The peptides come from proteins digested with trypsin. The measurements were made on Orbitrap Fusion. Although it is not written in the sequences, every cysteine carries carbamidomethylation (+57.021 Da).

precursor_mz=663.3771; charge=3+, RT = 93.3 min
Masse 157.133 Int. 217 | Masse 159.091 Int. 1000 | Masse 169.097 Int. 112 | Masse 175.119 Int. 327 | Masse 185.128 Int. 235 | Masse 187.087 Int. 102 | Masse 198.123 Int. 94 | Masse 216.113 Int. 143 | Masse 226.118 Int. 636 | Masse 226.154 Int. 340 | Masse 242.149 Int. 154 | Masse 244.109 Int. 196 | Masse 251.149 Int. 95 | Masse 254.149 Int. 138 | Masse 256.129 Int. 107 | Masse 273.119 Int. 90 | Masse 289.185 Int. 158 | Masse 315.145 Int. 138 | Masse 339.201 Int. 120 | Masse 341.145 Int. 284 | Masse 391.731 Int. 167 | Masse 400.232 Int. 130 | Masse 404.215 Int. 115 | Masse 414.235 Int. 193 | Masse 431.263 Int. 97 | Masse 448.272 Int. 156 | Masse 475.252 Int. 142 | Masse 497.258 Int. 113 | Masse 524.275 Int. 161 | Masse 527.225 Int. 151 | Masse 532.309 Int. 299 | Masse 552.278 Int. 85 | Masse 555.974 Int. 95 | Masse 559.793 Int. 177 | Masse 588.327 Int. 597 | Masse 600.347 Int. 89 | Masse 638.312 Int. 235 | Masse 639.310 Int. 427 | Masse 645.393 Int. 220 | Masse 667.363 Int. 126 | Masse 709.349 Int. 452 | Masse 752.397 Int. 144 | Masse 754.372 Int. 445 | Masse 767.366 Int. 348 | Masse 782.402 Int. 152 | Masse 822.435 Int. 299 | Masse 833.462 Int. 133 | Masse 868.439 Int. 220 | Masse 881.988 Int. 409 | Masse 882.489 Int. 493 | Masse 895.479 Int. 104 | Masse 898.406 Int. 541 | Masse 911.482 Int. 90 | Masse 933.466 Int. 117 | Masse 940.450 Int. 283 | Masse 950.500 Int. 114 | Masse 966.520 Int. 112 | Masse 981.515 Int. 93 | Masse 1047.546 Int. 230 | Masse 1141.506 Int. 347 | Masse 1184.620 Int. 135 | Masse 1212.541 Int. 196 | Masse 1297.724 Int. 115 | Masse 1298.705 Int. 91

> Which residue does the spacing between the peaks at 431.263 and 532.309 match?
Measured gap 101.046 versus residue mass 101.048: a match to threonine (T).

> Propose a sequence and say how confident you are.
PKPPASILSSDLHITGNIK
Probability: 99%

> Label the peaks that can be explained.
226.154 (b2) | 391.731 (y7 2+) | 414.235 (y4-NH3) | 431.263 (y4) | 448.272 (y8 2+) | 532.309 (y5) | 555.974 (y16 3+) | 588.327 (y17 3+) | 645.393 (y6) | 833.462 (y16 2+) | 881.988 (y17 2+) | 882.489 (y17 2+ 13C) | 1184.620 (y11) | 1297.724 (y12)